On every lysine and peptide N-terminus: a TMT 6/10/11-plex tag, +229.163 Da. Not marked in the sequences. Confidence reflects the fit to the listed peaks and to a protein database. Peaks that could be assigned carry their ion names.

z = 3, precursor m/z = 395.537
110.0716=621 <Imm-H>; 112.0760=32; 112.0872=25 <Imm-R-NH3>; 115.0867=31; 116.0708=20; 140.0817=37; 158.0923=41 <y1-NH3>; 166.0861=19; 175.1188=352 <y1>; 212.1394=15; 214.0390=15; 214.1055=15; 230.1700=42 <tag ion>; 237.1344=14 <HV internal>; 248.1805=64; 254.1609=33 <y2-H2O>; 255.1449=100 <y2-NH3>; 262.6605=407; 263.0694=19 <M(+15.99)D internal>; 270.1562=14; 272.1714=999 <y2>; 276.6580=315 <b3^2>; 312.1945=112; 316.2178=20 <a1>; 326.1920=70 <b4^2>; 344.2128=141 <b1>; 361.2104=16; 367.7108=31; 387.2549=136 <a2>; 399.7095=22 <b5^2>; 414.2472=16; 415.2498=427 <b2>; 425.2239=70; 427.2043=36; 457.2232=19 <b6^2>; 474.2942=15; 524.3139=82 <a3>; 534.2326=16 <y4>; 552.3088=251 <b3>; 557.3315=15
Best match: NAHVM(+15.99)DPR
Match probability: 99%
Modified residues: oxidation on M5 | Calculated monoisotopic mass: 1183.5971 Da | From protein: NADH dehydrogenase [ubiquinone] 1 alpha subcomplex subunit 6 (NDUFA6, A0A9L0T724) | Taxon: Equus caballus | Neutral mass: 1183.589 Da | Order taken from the database: none

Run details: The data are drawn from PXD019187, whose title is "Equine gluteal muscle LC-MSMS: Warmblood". Species of origin: Equus caballus. For digestion, trypsin was used. Instrument: Q Exactive HF.